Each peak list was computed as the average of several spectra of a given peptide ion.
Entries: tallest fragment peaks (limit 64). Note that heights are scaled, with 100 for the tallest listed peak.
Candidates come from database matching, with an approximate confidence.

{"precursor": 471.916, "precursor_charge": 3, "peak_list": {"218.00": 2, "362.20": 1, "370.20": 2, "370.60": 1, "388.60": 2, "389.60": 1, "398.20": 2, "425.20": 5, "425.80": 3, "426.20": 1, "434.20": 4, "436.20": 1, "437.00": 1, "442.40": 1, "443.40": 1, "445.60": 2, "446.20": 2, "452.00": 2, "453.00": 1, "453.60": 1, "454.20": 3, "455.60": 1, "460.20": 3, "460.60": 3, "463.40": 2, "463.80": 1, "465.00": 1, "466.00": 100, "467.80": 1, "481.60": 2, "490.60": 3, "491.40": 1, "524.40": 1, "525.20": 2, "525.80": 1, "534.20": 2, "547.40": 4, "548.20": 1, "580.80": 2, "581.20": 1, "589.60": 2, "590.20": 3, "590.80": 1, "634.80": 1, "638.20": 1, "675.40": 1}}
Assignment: HVSSLNTQLSEAK 99%
Backbone bonds with an ion: 3 of 12 | Order taken from the database: H1-T7, S10-K13
Fragment assignments:
ion	m/z
y5	547.40
b7^2	370.20
b9^2	490.60
b8-H2O^2	425.20
precursor-H2O^3	466.00

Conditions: The sample was sourced from Danio rerio. The peptide ions were fragmented by CID. Fragment masses are of low resolution, good to about 0.5 m/z.